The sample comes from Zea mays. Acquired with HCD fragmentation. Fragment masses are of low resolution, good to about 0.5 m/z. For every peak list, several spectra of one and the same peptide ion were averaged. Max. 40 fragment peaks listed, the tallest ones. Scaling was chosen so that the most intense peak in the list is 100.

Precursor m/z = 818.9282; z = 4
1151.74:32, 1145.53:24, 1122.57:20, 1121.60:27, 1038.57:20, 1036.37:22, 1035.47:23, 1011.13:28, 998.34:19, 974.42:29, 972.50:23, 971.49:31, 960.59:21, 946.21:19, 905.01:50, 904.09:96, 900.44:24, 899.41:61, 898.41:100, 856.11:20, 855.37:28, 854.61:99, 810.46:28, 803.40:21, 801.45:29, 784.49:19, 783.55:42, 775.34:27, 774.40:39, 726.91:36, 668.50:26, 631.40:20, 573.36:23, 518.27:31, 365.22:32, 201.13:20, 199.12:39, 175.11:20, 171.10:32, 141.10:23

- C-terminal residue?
  Arginine [R].

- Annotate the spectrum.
  171.10 (a2+), 175.11 (y1+), 199.12 (b2+), 518.27 (b5+), 631.40 (b6+), 726.91 (y13++), 774.40 (b16-H2O++), 783.55 (b16++), 801.45 (y7+), 803.40 (b8+), 854.61 (b18++ or y16++), 898.41 (y8+), 899.41 (y8+ isotope), 904.09 (y17++), 960.59 (y18++), 971.49 (b10+), 972.50 (b10+ isotope), 1011.13 (y19++), 1035.47 (y9+), 1121.60 (b12-H2O+), 1122.57 (b12-H2O+ isotope), 1151.74 (y22++)

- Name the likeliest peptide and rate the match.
  VVVGYIGDPAPALTLVAAINSSEHPGESQQPR 99%